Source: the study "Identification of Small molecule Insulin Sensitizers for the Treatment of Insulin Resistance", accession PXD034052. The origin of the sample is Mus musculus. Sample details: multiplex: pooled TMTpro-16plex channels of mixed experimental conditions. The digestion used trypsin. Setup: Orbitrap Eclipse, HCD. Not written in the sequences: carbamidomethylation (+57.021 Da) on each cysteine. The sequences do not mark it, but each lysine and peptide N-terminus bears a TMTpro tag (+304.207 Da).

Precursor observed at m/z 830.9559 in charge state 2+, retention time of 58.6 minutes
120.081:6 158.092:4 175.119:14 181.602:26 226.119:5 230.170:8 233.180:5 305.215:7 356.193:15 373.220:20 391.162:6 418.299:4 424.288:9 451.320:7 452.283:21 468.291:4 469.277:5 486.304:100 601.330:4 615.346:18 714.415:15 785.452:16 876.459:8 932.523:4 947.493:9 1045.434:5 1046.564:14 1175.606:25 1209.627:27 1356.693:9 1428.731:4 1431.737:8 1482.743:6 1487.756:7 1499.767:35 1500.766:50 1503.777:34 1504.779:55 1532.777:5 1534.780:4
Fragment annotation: 175.119 is y1, 373.220 is y3, 486.304 is y4, 601.330 is y5, 876.459 is y7, 947.493 is y8, 1046.564 is y9, 1209.627 is y10, 452.283 is b1, 615.346 is b2, 714.415 is b3, 785.452 is b4, 932.523 is b5, 1175.606 is b7, 158.092 is y1-NH3, 356.193 is y3-NH3, 468.291 is y4-H2O, 469.277 is y4-NH3, 424.288 is a1, 391.162 is int. FQD, 120.081 is imm(F), 305.215 is whole tag
Potential peptides:
1. FYVAFQDLPTR | almost certain
Formula: C73[13C]7H118N16[15N]2O20
Calculated monoisotopic mass: 1659.8945 Da
Cleavages seen: 9 of 10
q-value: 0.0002
Measured neutral mass: 1659.897 Da